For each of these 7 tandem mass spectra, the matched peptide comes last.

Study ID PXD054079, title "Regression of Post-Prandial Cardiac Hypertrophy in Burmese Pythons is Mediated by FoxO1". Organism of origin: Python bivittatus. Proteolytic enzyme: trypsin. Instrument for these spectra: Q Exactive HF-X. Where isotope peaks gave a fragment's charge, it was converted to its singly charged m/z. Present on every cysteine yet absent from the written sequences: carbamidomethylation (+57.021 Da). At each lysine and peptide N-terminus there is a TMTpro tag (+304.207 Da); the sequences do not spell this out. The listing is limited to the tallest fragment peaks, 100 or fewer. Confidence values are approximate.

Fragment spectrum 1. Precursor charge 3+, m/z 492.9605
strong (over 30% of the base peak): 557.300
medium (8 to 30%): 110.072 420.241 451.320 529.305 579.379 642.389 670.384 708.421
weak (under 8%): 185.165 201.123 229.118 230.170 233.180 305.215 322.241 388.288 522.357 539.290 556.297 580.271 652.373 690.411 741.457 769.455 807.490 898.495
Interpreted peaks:
451.32  y1 +K
522.36  y2 +A
579.38  y3 +G
708.42  y4 +E
807.49  y5 +V
420.24  b1 +D
557.30  b2 +H
670.38  b3 +L
769.46  b4 +V
898.50  b5 +E
690.41  y4-H2O
539.29  b2-H2O
652.37  b3-H2O
642.39  a3
741.46  a4
201.12  int. VE-CO
229.12  int. VE
110.07  H immonium
305.22  cleaved tag
First choice: DHLVEGAK - 0.99

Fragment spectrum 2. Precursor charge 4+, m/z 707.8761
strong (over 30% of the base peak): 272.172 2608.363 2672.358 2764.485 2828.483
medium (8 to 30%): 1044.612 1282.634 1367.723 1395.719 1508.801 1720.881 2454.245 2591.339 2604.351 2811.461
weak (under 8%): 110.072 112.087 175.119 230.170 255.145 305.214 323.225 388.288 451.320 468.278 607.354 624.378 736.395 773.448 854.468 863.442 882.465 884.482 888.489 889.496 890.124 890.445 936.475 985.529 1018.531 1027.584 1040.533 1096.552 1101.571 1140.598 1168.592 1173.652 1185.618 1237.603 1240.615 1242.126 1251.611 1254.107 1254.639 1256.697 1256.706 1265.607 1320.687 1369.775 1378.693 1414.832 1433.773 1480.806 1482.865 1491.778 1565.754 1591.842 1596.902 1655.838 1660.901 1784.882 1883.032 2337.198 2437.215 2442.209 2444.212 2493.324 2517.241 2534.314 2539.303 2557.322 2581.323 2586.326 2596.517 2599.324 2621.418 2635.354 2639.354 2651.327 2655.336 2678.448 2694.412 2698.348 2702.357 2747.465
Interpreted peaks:
175.12  y1 +R
272.17  y2 +P
1044.61  y6
1173.65  y7 +E
1320.69  y8 +M[Oxidation]
1433.77  y9 +L
1660.90  y11 +NL
468.28  b1 +Y
624.38  b2 +R
882.47  b4 +EE
1040.53  b6 +AS
1168.59  b7 +Q
1282.63  b8 +N
1395.72  b9 +L
1508.80  b10 +L
1655.84  b11 +M[Oxidation]
1784.88  b12 +E
2557.32  b16
255.15  y2-NH3
1027.58  y6-NH3
1256.70  y8-CH4SO
1369.78  y9-CH4SO
1482.87  y10-CH4SO
1596.90  y11-CH4SO
1883.03  y14-CH4SO
607.35  b2-NH3
736.40  b3-NH3
936.48  b5-NH3
1265.61  b8-NH3
1378.69  b9-NH3
1491.78  b10-NH3
1591.84  b11-CH4SO
1720.88  b12-CH4SO
2493.32  b16-CH4SO
2539.30  b16-H2O
854.47  a4
1140.60  a7
1254.64  a8
1367.72  a9
1480.81  a10
2828.48  precursor
773.45  int. EPNK
112.09  R-NH3 immonium
305.21  cleaved tag
First choice: YREEASQNLLM[Oxidation]EPNKEPR - 0.99

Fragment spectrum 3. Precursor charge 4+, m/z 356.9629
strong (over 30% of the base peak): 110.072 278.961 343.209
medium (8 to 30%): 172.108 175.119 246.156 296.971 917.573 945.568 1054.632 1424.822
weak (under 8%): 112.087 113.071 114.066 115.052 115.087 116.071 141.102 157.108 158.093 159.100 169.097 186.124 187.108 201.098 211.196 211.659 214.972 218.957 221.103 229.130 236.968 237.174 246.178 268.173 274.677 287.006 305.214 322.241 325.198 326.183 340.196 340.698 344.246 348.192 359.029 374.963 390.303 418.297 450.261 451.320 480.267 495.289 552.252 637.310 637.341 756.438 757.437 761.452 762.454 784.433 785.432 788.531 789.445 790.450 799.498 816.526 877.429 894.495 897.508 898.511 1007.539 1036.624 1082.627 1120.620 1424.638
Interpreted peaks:
175.12  y1 +R
246.16  y2 +A
343.21  y3 +P
172.11  y3^2
480.27  y4 +H
1007.54  y8
418.30  b1 +L
344.25  b3^2 +LR
816.53  b4 +E
945.57  b5 +E
1082.63  b6 +H
157.11  y1-H2O
158.09  y1-NH3
229.13  y2-NH3
325.20  y3-H2O
326.18  y3-NH3
877.43  y7-NH3
799.50  b4-NH3
390.30  a1
788.53  a4
917.57  a5
1054.63  a6
1424.82  precursor
141.10  int. PA-CO
169.10  int. PA
552.25  int. REEH
110.07  H immonium
112.09  R-NH3 immonium
305.21  cleaved tag
First choice: LLREEHPAR - 0.99

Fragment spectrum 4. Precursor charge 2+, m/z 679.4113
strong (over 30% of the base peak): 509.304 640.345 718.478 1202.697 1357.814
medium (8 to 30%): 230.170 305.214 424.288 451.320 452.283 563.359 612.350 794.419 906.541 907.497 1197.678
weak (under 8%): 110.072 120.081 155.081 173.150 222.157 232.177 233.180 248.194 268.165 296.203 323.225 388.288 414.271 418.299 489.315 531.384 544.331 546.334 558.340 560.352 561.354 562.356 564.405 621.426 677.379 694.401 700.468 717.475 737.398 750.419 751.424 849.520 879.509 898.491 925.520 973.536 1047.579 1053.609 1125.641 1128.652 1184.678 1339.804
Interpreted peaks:
451.32  y1 +K
564.41  y2 +L
621.43  y3 +G
718.48  y4 +P
849.52  y5 +M
906.54  y6 +G
452.28  b1 +F
509.30  b2 +G
640.35  b3 +M
737.40  b4 +P
794.42  b5 +G
907.50  b6 +L
700.47  y4-H2O
424.29  a1
612.35  a3
879.51  a6
1357.81  precursor
155.08  int. PG
268.17  int. PGL
120.08  F immonium
305.21  cleaved tag
First choice: FGMPGLK - 0.95

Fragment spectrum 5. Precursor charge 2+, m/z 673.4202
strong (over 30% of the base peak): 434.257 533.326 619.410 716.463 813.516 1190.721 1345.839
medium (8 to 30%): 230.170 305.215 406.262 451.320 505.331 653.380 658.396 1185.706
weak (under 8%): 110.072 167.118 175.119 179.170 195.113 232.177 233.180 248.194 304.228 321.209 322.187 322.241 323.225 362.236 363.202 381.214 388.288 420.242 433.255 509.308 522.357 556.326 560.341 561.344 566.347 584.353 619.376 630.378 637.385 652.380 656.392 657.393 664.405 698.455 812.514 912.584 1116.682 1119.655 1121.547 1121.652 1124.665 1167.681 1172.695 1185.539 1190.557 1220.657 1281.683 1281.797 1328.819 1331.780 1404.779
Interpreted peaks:
451.32  y1 +K
522.36  y2 +A
619.41  y3 +P
716.46  y4 +P
813.52  y5 +P
912.58  y6 +V
434.26  b1 +E
533.33  b2 +V
630.38  b3 +P
698.46  y4-H2O
406.26  a1
505.33  a2
1345.84  precursor
167.12  int. PP-CO
195.11  int. PP
363.20  int. PPPA
305.22  cleaved tag
First choice: EVPPPAK - 0.90

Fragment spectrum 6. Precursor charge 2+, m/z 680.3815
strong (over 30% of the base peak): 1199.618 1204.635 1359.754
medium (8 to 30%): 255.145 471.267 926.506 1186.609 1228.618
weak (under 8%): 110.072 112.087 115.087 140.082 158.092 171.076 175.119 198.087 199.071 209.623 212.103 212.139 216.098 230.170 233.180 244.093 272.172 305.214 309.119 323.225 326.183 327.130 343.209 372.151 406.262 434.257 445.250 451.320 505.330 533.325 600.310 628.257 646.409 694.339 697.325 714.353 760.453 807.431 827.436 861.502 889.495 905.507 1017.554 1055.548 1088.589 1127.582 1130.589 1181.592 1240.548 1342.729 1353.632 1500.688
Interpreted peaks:
175.12  y1 +R
272.17  y2 +P
343.21  y3 +A
471.27  y4 +Q
600.31  y5 +E
714.35  y6 +N
827.44  y7 +L
926.51  y8 +V
434.26  b1 +E
533.33  b2 +V
646.41  b3 +L
760.45  b4 +N
889.50  b5 +E
1017.55  b6 +Q
1088.59  b7 +A
158.09  y1-NH3
255.15  y2-NH3
326.18  y3-NH3
697.33  y6-NH3
406.26  a1
505.33  a2
861.50  a5
1359.75  precursor
372.15  int. NEQ
112.09  R-NH3 immonium
305.21  cleaved tag
First choice: EVLNEQAPR - 0.99

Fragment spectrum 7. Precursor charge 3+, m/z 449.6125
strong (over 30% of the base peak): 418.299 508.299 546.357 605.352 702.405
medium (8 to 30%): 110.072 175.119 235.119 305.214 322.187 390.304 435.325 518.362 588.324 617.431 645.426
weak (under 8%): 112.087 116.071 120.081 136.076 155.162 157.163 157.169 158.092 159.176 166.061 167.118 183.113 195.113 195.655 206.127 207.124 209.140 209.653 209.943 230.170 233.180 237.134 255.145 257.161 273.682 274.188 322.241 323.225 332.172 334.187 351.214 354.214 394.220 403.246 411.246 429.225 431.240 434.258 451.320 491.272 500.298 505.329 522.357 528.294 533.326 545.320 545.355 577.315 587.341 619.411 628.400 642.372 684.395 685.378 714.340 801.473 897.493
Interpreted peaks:
175.12  y1 +R
274.19  y2 +V
411.25  y3 +H
206.13  y3^2
508.30  y4 +P
605.35  y5 +P
702.41  y6 +P
801.47  y7 +V
418.30  b1 +L
546.36  b2 +Q
645.43  b3 +V
158.09  y1-NH3
257.16  y2-NH3
394.22  y3-NH3
491.27  y4-NH3
588.32  y5-NH3
685.38  y6-NH3
628.40  b3-NH3
390.30  a1
518.36  a2
617.43  a3
167.12  int. PP-CO
195.11  int. PP
207.12  int. PH-CO
209.14  int. HV-CO
235.12  int. PH
237.13  int. HV
332.17  int. PPH
334.19  int. PHV
429.23  int. PPPH
431.24  int. PPHV
528.29  int. PPPHV
110.07  H immonium
112.09  R-NH3 immonium
305.21  cleaved tag
First choice: LQVPPPHVR - 0.99